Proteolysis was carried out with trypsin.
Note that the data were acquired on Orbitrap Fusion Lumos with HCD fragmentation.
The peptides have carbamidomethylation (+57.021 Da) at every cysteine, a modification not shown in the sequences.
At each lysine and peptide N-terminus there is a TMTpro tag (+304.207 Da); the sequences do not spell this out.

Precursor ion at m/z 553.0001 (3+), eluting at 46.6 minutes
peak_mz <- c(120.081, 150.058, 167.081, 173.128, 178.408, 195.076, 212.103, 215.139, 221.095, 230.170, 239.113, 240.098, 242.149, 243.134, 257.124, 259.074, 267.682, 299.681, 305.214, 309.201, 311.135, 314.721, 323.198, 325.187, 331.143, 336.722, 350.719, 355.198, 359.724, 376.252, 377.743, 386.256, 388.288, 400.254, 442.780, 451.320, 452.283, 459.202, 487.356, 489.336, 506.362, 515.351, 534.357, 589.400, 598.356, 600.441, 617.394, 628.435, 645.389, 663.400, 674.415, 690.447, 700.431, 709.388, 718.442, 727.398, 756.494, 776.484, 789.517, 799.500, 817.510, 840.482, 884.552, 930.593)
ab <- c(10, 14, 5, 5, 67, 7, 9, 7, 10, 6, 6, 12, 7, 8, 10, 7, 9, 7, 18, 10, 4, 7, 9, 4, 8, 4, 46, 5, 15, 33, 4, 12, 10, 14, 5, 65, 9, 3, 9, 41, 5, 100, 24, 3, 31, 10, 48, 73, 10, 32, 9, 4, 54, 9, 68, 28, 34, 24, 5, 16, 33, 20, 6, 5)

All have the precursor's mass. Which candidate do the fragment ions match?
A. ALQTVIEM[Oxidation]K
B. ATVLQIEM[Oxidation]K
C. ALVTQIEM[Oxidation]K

A; ALQTVIEM[Oxidation]K. The matched b and y ions number 11 for A, 8 for B and 9 for C.

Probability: 99%
Fragment annotation:
- 451.320: y1
- 598.356: y2
- 299.681: y2^2+
- 727.398: y3
- 840.482: y4
- 376.252: b1
- 489.336: b2
- 617.394: b3
- 718.442: b4
- 817.510: b5
- 930.593: b6
- 534.357: y2-64
- 267.682: y2-64^2+
- 663.400: y3-64
- 709.388: y3-18
- 355.198: y3-18^2+
- 776.484: y4-64
- 700.431: b4-18
- 799.500: b5-18
- 589.400: a3
- 690.447: a4
- 789.517: a5
- 305.214: whole tag